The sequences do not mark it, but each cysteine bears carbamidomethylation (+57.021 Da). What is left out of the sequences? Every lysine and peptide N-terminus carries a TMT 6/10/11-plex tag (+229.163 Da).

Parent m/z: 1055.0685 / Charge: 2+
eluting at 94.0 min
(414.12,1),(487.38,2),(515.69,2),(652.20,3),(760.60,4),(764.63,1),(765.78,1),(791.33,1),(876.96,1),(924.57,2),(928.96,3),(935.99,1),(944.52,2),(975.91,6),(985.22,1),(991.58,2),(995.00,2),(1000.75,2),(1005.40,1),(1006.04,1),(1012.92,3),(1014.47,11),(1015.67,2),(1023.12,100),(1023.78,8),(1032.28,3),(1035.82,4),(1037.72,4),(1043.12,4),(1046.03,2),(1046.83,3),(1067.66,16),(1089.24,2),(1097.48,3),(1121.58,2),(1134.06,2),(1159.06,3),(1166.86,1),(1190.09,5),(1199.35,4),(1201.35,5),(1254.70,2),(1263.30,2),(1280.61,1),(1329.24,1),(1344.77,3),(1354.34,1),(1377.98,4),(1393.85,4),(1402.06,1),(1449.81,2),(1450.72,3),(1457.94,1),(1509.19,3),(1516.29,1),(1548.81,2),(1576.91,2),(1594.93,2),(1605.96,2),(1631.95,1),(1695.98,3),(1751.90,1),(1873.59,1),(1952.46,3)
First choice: AITHLNNNFM(ox)FGQK
Confidence: 90%
Competing matches: n/a
Mods: oxidation on M10 | Monoisotopic mass: 2108.1243 Da | Error: -0.9 ppm | Cleavages seen: 2 of 13 | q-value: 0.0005 | Protein match: Heterogeneous nuclear ribonucleoprotein L (HNRNPL, P14866) | Taxon: Homo sapiens | Neutral mass: 2108.122 Da
Identified fragments:
y9+	1344.77
y12+ +THL	1695.98

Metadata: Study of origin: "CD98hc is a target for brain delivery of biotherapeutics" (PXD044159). The origin of the sample is Homo sapiens. Protein cleavage by trypsin. These are CID spectra acquired on Orbitrap Fusion. Fragment masses are of low resolution, good to about 0.5 m/z.